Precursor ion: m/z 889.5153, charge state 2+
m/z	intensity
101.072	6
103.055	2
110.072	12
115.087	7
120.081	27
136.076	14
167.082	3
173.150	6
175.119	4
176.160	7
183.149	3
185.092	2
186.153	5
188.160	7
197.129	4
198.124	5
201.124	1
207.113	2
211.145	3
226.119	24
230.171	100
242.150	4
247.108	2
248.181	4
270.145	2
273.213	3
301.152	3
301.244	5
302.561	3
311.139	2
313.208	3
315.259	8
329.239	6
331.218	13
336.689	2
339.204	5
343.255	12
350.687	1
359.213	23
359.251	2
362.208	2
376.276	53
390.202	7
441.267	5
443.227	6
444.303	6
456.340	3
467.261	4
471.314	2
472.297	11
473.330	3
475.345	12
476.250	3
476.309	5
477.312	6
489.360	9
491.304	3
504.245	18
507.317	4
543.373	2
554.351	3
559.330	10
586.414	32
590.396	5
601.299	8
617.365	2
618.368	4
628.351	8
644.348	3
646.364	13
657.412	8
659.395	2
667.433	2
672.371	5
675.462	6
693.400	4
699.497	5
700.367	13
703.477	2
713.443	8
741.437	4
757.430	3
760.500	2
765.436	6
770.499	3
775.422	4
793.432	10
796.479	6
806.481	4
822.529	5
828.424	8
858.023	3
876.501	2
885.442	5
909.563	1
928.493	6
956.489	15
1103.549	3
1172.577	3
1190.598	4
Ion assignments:
y1 376.276
y2 475.345
y4 675.462
y5 822.529
b1 359.213
b2 472.297
b3 559.330
b4 646.364
b5 793.432
b6 956.489
b8 1190.598
y1-17 359.251
b4-18 628.351
b5-18 775.422
b8-18 1172.577
a1 331.218
a2 444.303
a4 618.368
a5 765.436
a6 928.493
imm(F) 120.081
imm(Y) 136.076
intact tag 230.171
Matches:
1) (tmt)-ELSSFYFSIVK(tmt), 99%
Molecular formula: C80[13C]8H134N14[15N]2O22; Calculated mass: 1777.0068 Da; Mass error: +5.2 ppm; Bonds covered: 10 of 10; Measured neutral mass: 1777.016 Da
Likely also present: (tmt)-C(cam)NPVQGAM(ox)YSFPQIQLPLK(tmt) [z=3] - y2 489.360, b2 504.245, y3 586.414, b3 601.299, y4 699.497, b4 700.367, b5 828.424, b6 885.442

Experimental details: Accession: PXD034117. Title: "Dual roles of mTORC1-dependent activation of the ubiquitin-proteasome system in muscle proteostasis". Species sampled: Mus musculus. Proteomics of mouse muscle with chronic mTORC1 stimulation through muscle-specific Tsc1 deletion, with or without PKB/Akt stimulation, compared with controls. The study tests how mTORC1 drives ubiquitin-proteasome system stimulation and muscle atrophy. Experimental condition: material: skeletal muscle. The protease here was trypsin. The experiment used Q Exactive HF as its mass spectrometer.